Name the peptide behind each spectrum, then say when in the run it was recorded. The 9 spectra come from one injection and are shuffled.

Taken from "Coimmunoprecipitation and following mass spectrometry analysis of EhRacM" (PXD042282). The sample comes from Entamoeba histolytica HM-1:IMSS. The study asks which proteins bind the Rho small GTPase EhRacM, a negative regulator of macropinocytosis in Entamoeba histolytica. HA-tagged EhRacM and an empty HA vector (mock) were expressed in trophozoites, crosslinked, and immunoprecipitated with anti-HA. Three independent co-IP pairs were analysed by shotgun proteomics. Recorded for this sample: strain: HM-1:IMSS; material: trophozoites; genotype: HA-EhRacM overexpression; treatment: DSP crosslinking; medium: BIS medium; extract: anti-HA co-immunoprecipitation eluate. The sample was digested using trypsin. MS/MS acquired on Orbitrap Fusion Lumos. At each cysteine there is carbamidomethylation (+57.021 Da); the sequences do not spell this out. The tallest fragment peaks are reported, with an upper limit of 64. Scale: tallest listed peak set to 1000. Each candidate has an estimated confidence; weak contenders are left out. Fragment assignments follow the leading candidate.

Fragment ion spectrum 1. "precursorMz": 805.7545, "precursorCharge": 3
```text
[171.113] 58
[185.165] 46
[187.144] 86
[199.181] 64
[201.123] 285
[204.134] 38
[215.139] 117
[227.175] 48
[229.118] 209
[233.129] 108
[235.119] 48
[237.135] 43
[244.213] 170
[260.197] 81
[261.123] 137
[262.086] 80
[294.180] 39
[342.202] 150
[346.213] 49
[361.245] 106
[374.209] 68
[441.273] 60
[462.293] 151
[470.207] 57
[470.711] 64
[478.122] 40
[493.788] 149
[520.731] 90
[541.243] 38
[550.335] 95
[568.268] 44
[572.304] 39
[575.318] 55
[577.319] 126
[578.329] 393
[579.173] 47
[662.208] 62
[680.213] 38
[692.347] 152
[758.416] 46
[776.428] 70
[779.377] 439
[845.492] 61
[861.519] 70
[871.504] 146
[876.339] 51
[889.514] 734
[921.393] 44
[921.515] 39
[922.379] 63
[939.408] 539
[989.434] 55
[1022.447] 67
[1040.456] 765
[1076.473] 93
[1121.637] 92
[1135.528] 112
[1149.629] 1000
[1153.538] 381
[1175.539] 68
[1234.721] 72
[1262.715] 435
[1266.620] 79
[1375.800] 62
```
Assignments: 187.144 is internal TL-CO; 199.181 is internal II-CO; 201.123 is a2; 215.139 is internal TL; 227.175 is internal II; 229.118 is b2; 233.129 is internal PY-CO; 235.119 is internal HP; 237.135 is internal VH; 260.197 is y2; 261.123 is internal PY; 262.086 is internal TC; 342.202 is b3; 361.245 is y3; 374.209 is internal LPY; 441.273 is b4; 462.293 is y4; 470.207 is y8++; 470.711 is y8++ isotope; 478.122 is internal CSDD; 493.788 is b9++; 520.731 is y9++; 550.335 is a5; 568.268 is y10-H2O++; 572.304 is internal PTLPY; 575.318 is b10++; 577.319 is y5; 578.329 is b5; 692.347 is y6; 758.416 is b7-H2O; 776.428 is b7; 779.377 is y7; 861.519 is a8; 871.504 is b8-H2O; 889.514 is b8; 921.393 is y8-H2O; 922.379 is y8-NH3; 939.408 is y8; 1022.447 is y9-H2O; 1040.456 is y9; 1121.637 is a10; 1135.528 is y10-H2O; 1149.629 is b10; 1153.538 is y10; 1234.721 is a11; 1262.715 is b11; 1266.620 is y11; 1375.800 is b12
Peptide candidates:
1. DIIVHPTLPYILTCSDDTTIK (99%)
Recorded at 78.6 min

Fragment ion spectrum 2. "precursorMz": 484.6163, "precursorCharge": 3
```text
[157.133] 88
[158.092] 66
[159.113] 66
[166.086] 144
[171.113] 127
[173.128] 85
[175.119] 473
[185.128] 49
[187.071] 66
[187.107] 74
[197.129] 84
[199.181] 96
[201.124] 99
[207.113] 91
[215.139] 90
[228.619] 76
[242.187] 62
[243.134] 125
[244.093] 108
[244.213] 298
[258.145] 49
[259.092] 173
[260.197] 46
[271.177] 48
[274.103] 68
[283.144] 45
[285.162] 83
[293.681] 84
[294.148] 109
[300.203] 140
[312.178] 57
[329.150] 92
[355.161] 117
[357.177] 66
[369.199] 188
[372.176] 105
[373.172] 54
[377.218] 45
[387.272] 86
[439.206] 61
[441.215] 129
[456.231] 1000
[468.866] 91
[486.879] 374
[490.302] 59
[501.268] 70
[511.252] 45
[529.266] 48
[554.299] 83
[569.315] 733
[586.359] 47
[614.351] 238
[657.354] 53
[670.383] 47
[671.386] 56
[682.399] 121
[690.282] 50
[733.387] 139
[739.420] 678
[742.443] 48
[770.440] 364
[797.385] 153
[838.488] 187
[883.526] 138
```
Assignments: 158.092 is y1-NH3; 159.113 is internal SV-CO; 171.113 is internal GL; 173.128 is internal LS-CO; 175.119 is y1; 187.071 is internal GE; 187.107 is internal SV; 201.124 is internal LS; 228.619 is y4++; 242.187 is b2; 258.145 is b5++; 274.103 is internal GES; 285.162 is y5++; 312.178 is y2; 369.199 is y3; 373.172 is internal GESV; 439.206 is y4-NH3; 456.231 is y4; 569.315 is y5; 586.359 is a6; 614.351 is b6; 682.399 is y6; 739.420 is y7; 742.443 is a8; 770.440 is b8; 838.488 is y8; 883.526 is b9
Peptide candidates:
1. LKGESVVGLLSGHR (99%)
Recorded at 54.6 min

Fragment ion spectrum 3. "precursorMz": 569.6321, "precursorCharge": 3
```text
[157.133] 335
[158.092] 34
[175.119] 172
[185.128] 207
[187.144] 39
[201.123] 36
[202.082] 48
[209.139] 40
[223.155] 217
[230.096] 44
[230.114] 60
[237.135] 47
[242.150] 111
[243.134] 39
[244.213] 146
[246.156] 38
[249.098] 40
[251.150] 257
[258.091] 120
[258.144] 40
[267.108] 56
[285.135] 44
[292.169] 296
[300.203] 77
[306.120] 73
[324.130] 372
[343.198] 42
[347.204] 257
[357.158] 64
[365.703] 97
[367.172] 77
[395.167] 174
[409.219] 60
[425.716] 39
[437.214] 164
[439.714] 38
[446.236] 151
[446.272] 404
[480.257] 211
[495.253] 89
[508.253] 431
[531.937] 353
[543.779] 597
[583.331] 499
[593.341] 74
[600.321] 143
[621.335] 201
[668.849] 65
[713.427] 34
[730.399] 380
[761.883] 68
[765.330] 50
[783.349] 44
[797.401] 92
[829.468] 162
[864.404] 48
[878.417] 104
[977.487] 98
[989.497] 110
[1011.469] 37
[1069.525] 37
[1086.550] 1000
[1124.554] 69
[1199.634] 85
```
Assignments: 157.133 is a2; 158.092 is y1-NH3; 175.119 is y1; 185.128 is b2; 201.123 is internal VT; 209.139 is internal HV-CO; 223.155 is internal HL-CO; 230.096 is internal PC-CO; 237.135 is internal HV; 242.150 is b3; 246.156 is y2; 249.098 is internal EH-H2O; 251.150 is internal HL; 258.091 is internal PC; 267.108 is internal EH; 285.135 is internal FH; 292.169 is y5++; 306.120 is internal GEH-H2O; 324.130 is internal GEH; 347.204 is y3; 357.158 is internal PCV; 365.703 is y6++; 395.167 is internal AGEH; 409.219 is internal HVTA; 437.214 is internal GEHL; 439.714 is b8++; 446.272 is y4; 480.257 is a5; 495.253 is y8++; 508.253 is b5; 531.937 is y14+++; 543.779 is y9++; 583.331 is y5; 593.341 is a6; 600.321 is y10++; 621.335 is b6; 668.849 is y11++; 730.399 is y6; 761.883 is y13++; 797.401 is y14++; 829.468 is y7; 878.417 is b8; 977.487 is b9; 989.497 is y8; 1069.525 is y9-NH3; 1086.550 is y9; 1124.554 is b10; 1199.634 is y10
Peptide candidates:
1. IAGEHLPCVFHVTAR (99%)
Recorded at 55.4 min

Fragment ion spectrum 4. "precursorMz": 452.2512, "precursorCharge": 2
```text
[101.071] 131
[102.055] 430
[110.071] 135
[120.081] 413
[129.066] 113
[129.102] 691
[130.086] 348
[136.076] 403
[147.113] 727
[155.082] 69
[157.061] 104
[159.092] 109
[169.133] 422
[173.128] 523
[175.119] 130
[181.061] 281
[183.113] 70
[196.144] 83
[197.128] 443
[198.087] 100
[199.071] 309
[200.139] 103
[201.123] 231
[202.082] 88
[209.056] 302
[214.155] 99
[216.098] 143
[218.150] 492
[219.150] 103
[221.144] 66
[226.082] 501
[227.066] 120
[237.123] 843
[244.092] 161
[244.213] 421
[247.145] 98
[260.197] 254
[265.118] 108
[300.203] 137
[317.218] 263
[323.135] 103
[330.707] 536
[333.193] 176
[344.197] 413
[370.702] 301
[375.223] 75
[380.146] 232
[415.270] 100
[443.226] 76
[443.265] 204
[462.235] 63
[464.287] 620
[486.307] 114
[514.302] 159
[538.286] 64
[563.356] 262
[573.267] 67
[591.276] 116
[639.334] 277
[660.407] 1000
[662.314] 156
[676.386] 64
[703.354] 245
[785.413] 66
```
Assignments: 102.055 is a1; 120.081 is Imm-F; 129.102 is y1-H2O; 130.086 is y1-NH3; 147.113 is y1; 200.139 is y2-H2O; 201.123 is y2-NH3; 216.098 is a2; 218.150 is y2; 226.082 is b2-H2O; 227.066 is b2-NH3; 244.092 is b2; 317.218 is y3; 323.135 is b3-H2O; 330.707 is y6++; 344.197 is internal PVF; 443.265 is internal PVFV; 464.287 is y4; 514.302 is internal PVFVA; 563.356 is y5; 660.407 is y6
Peptide candidates:
1. ENPVFVAK (99%)
Recorded at 40.3 min

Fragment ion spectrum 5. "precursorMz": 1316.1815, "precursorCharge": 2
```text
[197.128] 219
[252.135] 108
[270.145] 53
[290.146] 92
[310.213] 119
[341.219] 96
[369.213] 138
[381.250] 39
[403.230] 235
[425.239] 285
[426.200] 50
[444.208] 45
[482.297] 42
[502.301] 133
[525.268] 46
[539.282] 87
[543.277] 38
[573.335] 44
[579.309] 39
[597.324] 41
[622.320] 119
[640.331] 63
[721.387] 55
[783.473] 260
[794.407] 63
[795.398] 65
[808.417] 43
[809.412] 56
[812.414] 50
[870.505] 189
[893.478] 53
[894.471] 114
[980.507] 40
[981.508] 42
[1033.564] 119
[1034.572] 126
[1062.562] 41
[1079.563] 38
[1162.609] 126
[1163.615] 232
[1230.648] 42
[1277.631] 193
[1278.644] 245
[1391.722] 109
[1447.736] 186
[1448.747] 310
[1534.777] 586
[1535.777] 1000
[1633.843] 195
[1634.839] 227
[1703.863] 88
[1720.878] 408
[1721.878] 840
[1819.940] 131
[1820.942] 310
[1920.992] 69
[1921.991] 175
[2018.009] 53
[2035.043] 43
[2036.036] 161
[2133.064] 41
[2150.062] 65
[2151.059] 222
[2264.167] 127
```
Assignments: 197.128 is internal PV; 252.135 is b3-H2O; 270.145 is b3; 290.146 is y2; 310.213 is internal PVL; 341.219 is a4; 369.213 is b4; 381.250 is internal PLAV; 403.230 is y3; 425.239 is internal PVLD; 444.208 is internal LDNT; 482.297 is b5; 502.301 is y4; 539.282 is internal PVLDN; 573.335 is y5; 579.309 is b6-H2O; 597.324 is b6; 640.331 is internal PVLDNT; 783.473 is y7; 794.407 is b8-H2O; 808.417 is y15-H2O++; 812.414 is b8; 870.505 is y8; 893.478 is b9-H2O; 980.507 is b10-H2O; 981.508 is b10-H2O isotope; 1033.564 is y9; 1034.572 is y9 isotope; 1162.609 is y10; 1277.631 is y11; 1278.644 is y11 isotope; 1447.736 is y13; 1448.747 is y13 isotope; 1534.777 is y14; 1535.777 is y14 isotope; 1633.843 is y15; 1634.839 is y15 isotope; 1703.863 is y16-NH3; 1720.878 is y16; 1721.878 is y16 isotope; 1819.940 is y17; 1920.992 is y18; 2018.009 is y19-NH3; 2035.043 is y19; 2150.062 is y20
Peptide candidates:
1. ATPVLDNTVSVSGIDEYSPLAVIDR (99%)
Recorded at 84.5 min

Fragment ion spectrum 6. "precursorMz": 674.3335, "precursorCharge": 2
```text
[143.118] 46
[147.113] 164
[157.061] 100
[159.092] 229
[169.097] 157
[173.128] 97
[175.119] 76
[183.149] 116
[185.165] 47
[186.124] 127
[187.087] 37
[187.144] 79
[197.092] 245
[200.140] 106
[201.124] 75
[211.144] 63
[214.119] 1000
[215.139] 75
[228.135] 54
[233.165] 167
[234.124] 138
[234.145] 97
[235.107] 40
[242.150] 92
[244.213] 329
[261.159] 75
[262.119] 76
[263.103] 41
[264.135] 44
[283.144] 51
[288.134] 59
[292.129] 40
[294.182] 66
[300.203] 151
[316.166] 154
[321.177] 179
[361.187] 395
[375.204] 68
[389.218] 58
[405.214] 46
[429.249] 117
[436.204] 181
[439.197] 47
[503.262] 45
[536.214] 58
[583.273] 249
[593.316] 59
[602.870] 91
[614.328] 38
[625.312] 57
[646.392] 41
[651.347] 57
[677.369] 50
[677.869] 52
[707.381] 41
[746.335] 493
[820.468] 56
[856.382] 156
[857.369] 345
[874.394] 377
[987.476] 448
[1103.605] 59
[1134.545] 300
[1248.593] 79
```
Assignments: 147.113 is y1; 186.124 is a2; 197.092 is b2-NH3; 214.119 is b2; 233.165 is internal FL-CO; 234.124 is internal NF-CO; 234.145 is y2; 235.107 is internal FD-CO; 242.150 is internal LQ; 261.159 is internal FL; 262.119 is internal NF; 263.103 is internal FD; 264.135 is internal QY-CO; 292.129 is internal QY; 321.177 is y3; 361.187 is b3; 375.204 is internal NFL; 389.218 is internal FLQ; 405.214 is internal LQY; 436.204 is y4; 439.197 is internal QYF; 503.262 is internal NFLQ; 583.273 is y5; 746.335 is y6; 856.382 is y7-H2O; 857.369 is y7-NH3; 874.394 is y7; 987.476 is y8; 1134.545 is y9; 1248.593 is y10
Peptide candidates:
1. VNFLQYFDSSK (99%)
Recorded at 78.5 min

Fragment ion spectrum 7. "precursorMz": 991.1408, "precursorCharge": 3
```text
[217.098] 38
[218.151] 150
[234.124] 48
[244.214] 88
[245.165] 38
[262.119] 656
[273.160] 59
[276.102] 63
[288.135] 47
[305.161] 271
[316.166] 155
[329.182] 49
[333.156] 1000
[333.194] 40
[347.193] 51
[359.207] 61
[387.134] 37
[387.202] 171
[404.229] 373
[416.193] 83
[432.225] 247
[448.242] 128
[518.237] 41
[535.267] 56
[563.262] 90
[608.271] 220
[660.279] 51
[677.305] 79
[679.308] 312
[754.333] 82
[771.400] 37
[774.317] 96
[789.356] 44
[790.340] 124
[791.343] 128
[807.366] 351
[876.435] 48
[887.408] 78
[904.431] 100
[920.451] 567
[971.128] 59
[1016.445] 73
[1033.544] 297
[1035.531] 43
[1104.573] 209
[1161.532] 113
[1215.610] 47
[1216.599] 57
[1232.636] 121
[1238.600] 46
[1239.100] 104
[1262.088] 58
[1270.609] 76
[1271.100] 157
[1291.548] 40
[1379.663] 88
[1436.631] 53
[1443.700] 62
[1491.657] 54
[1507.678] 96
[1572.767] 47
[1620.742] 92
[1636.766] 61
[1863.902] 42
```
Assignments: 218.151 is y2; 234.124 is a3; 262.119 is b3; 276.102 is internal QM(+15.99); 305.161 is a4; 329.182 is y3-H2O; 333.156 is b4; 347.193 is y3; 404.229 is a5; 416.193 is internal PGFN; 432.225 is b5; 448.242 is y4; 563.262 is internal PGFNF; 608.271 is y5; 677.305 is internal PGFNFN; 679.308 is y6; 789.356 is y7-H2O; 790.340 is y7-NH3; 807.366 is y7; 920.451 is y8; 1033.544 is y9; 1104.573 is y10; 1215.610 is y11-NH3; 1232.636 is y11; 1238.600 is y22-CH4SO++; 1239.100 is y22-CH4SO++ isotope; 1262.088 is y22-NH3++; 1270.609 is y22++; 1271.100 is y22++ isotope; 1379.663 is y12; 1572.767 is y14-CH4SO; 1636.766 is y14; 1863.902 is y16
Peptide candidates:
1. GGFAVPGFNFNNLEQM(+15.99)QAIIQACTEAK (99%)
Recorded at 84.0 min

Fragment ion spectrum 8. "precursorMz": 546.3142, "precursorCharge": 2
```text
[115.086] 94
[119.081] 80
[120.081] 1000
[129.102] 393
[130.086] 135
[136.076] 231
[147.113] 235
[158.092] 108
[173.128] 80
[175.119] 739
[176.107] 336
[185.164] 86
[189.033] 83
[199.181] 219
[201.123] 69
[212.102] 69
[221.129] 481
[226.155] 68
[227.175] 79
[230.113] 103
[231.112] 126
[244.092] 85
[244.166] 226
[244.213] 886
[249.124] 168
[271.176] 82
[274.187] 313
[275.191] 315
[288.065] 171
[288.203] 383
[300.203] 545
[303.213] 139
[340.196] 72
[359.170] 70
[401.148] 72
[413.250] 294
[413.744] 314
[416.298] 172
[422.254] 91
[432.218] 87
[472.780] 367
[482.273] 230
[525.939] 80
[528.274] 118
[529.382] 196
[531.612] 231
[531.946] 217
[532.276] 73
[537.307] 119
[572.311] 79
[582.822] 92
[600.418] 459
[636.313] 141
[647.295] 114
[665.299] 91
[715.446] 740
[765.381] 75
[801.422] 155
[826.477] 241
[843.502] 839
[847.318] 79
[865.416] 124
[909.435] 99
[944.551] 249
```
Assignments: 120.081 is Imm-F; 158.092 is y1-NH3; 175.119 is y1; 199.181 is internal II-CO; 212.102 is internal TQ-H2O; 221.129 is a2; 227.175 is internal II; 230.113 is internal TQ; 231.112 is b2-H2O; 244.092 is internal QD; 249.124 is b2; 303.213 is y2; 359.170 is b3-H2O; 413.250 is y7-H2O++; 413.744 is y7-NH3++; 416.298 is y3; 422.254 is y7++; 472.780 is y8++; 529.382 is y4; 537.307 is prec-H2O++; 600.418 is y5; 715.446 is y6; 826.477 is y7-NH3; 843.502 is y7; 944.551 is y8
Peptide candidates:
1. FTQDAIIKR (99%)
Recorded at 36.9 min

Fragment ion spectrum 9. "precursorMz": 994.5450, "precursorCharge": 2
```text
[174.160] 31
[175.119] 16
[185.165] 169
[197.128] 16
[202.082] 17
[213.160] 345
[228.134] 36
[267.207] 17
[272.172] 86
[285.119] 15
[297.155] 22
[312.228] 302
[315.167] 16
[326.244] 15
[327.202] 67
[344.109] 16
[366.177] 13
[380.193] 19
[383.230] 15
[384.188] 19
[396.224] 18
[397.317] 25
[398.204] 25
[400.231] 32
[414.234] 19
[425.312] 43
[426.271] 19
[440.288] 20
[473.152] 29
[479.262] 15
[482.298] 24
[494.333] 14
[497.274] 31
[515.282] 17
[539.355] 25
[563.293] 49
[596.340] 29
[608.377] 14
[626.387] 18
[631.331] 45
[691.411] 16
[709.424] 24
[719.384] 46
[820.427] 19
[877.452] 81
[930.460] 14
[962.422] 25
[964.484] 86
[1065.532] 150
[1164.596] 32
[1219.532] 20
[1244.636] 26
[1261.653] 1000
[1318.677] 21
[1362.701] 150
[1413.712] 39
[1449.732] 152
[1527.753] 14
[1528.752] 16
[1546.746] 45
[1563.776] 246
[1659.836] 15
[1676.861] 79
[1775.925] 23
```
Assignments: 175.119 is y1; 185.165 is a2; 197.128 is internal PV; 202.082 is internal NS; 213.160 is b2; 228.134 is internal IN; 272.172 is y2; 297.155 is internal INS-H2O; 312.228 is b3; 315.167 is internal INS; 326.244 is internal IVI; 327.202 is internal VIN; 397.317 is a4; 400.231 is y3; 414.234 is internal VINS; 425.312 is b4; 440.288 is internal IVIN; 539.355 is b5; 563.293 is y4; 608.377 is b6-H2O; 626.387 is b6; 631.331 is y12++; 709.424 is b7-H2O; 719.384 is y6; 820.427 is y7; 877.452 is y8; 964.484 is y9; 1065.532 is y10; 1164.596 is y11; 1244.636 is y12-NH3; 1261.653 is y12; 1362.701 is y13; 1449.732 is y14; 1546.746 is y15-NH3; 1563.776 is y15; 1659.836 is y16-NH3; 1676.861 is y16; 1775.925 is y17
Peptide candidates:
1. VIVINSTPVTSGTGVYQPR (99%)
Recorded at 61.1 min